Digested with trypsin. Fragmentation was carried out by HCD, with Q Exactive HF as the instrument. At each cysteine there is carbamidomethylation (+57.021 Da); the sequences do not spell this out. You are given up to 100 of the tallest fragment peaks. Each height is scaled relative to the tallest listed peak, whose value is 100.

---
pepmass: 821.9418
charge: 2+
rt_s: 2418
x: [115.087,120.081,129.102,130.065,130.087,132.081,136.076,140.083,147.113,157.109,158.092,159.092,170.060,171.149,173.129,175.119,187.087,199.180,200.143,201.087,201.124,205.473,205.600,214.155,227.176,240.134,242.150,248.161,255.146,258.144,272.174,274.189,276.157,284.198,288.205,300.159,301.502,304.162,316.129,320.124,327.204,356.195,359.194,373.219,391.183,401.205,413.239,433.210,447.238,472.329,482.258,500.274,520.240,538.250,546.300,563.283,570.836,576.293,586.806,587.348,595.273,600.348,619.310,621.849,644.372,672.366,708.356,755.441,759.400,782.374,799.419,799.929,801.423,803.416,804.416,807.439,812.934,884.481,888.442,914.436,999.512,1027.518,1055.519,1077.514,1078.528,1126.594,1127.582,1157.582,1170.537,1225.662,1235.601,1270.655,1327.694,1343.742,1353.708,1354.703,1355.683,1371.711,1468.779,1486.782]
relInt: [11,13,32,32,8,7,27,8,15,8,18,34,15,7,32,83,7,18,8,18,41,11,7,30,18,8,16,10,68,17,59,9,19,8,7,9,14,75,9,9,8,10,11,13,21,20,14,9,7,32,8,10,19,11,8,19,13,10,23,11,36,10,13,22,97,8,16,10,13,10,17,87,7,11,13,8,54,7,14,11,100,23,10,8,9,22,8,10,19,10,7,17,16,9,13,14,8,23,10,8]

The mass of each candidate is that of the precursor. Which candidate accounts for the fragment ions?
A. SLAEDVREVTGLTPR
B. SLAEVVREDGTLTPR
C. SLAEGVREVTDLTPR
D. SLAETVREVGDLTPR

SLAEVVREDGTLTPR, listed as B.

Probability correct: 0.99
Peak identities:
mz,ion
999.512,b9
644.372,y6
175.119,y1
255.146,y2-NH3
272.174,y2
812.934,precursor-H2O(2+)
201.124,b2
173.129,a2
1027.518,y9-NH3
1371.711,b13
621.849,y11(2+)
1126.594,y10-NH3
401.205,b4
201.087,int. AE
158.092,y1-NH3
1270.655,b12
888.442,y8
413.239,int. LAEV
1354.703,b13-H2O+i
759.400,y7
373.219,y3
1353.708,b13-H2O
587.348,y5
1157.582,b11
755.441,b7
500.274,b5
1468.779,b14
356.195,y3-NH3
1225.662,y11-NH3
157.109,y1-H2O
482.258,b5-H2O
884.481,b8